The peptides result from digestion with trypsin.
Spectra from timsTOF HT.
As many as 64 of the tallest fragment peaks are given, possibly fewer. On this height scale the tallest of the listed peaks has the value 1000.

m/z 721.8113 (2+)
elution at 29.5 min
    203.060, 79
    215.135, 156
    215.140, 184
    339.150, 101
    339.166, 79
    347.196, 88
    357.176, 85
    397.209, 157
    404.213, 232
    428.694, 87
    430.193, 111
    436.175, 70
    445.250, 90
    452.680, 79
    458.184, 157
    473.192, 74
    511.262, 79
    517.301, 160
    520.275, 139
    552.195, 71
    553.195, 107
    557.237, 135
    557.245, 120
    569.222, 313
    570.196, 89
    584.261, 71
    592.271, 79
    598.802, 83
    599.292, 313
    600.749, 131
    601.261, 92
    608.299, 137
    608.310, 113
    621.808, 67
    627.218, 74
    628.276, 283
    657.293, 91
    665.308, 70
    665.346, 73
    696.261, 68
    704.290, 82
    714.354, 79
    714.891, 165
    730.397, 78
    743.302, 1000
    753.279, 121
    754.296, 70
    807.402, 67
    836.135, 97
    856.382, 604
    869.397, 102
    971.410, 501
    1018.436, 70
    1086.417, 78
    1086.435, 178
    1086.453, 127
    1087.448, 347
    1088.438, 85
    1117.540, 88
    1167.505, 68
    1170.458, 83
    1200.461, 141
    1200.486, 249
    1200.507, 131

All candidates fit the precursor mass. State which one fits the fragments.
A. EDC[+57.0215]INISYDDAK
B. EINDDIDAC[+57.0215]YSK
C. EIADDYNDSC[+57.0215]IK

Candidate B.

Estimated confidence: near certain, 99%
Fragment assignments: 215.140 = a(2), 339.166 = b(3)-H2O, 357.176 = b(3), 397.209 = y(3), 428.694 = y(7)²⁺, 458.184 = internal INDD, 557.237 = y(4), 569.222 = b(5)-H2O, 570.196 = b(5)-NH3, 600.749 = y(10)²⁺, 628.276 = y(5), 657.293 = y(11)²⁺, 743.302 = y(6), 856.382 = y(7), 971.410 = y(8), 1086.435 = y(9), 1200.486 = y(10)